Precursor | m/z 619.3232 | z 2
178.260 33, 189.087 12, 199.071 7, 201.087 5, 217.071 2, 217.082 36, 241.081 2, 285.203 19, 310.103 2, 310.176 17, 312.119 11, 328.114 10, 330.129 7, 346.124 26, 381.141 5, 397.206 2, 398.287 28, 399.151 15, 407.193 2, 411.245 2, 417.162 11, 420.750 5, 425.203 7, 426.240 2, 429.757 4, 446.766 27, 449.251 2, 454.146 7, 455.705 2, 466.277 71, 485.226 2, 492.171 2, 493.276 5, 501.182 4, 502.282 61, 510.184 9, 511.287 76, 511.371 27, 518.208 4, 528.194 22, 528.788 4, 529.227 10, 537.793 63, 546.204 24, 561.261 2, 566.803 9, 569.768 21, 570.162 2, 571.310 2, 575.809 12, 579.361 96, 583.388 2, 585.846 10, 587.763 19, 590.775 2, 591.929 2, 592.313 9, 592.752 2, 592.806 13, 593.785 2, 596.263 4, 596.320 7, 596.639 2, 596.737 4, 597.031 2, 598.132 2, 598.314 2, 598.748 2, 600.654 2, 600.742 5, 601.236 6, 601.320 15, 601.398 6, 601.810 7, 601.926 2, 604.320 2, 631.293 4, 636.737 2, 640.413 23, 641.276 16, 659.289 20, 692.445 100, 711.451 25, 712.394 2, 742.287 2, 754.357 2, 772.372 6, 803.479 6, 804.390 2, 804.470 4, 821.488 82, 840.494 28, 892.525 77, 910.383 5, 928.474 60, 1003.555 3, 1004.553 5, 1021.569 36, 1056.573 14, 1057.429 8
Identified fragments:
  189.087 a2
  199.071 b2-H2O
  201.087 int(EA)
  217.082 b2
  285.203 int(RK)
  310.176 y2
  312.119 int(EEA-H2O)
  328.114 b3-H2O
  330.129 int(EEA)
  346.124 b3
  398.287 int(IRK)
  399.151 b4-H2O
  411.245 y6(2+)
  417.162 b4
  446.766 y7(2+)
  449.251 y3-NH3
  466.277 y3
  502.282 y8-H2O(2+)
  511.287 y8(2+)
  511.371 int(IIRK)
  518.208 a5
  528.194 b5-H2O
  528.788 b9(2+)
  546.204 b5
  566.803 y9-H2O(2+)
  575.809 y9(2+)
  579.361 y4
  631.293 a6
  641.276 b6-H2O
  659.289 b6
  692.445 y5
  754.357 b7-H2O
  772.372 b7
  803.479 y6-H2O
  821.488 y6
  892.525 y7
  928.474 b8
  1003.555 y8-H2O
  1021.569 y8
  1056.573 b9
Putative IDs:
* SEEAEIIRKY: confident, 99%
PTMs: none | Formula: C54H88N14O19 | Share of listed intensity explained: 71% | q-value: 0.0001 | Source protein: Poly [ADP-ribose] polymerase 1 (PARP1, P09874) | Precursor neutral mass: 1236.632 Da | Order taken from the database: none

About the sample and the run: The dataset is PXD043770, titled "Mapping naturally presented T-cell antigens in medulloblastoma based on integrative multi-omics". This sample is of Homo sapiens origin. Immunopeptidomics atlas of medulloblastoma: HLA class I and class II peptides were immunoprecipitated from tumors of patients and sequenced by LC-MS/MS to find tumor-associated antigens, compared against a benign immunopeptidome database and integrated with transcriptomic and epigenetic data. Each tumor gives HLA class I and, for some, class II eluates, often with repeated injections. Conditions of this sample: material: brain tumor tissue; clinical group: medulloblastoma; extract: HLA class I immunoprecipitation (W6/32). The spectra come from peptides that were not subjected to protease digestion. Measured on Orbitrap Fusion Lumos (CID).